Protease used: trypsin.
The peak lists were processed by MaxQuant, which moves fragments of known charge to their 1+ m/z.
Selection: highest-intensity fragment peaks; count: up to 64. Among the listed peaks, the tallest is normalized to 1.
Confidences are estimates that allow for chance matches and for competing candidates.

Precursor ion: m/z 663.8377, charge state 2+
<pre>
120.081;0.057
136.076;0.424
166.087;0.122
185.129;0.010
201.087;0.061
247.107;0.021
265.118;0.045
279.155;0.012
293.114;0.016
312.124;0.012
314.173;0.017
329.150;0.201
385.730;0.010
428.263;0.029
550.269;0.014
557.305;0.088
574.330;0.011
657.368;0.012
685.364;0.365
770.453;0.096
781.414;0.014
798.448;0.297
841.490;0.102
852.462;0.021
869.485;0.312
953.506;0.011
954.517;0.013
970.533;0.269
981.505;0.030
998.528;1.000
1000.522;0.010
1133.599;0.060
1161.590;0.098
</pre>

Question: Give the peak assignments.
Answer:
120.081  imm F
136.076  imm Y
166.087  y1
185.129  LA internal
201.087  AE internal
265.118  EY-CO internal
279.155  b5²⁺
293.114  EY internal
314.173  LAE internal
329.150  y2
428.263  b4
557.305  b5
657.368  a6
685.364  b6
770.453  a7
798.448  b7
841.490  a8
852.462  b8-NH3
869.485  b8
970.533  a9
981.505  b9-NH3
998.528  b9
1133.599  a10
1161.590  b10

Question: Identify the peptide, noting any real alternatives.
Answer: RTVAEQLAEYF, confident

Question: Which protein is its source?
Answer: Cold shock domain-containing protein E1 (LOC113501721, A0A7E5WEA3, Trichoplusia ni), residues 874 to 884.

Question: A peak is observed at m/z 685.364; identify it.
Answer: m/z: 685.364 | Ion: b6 | Description: the first 6 residues (RTVAEQ), charge 1+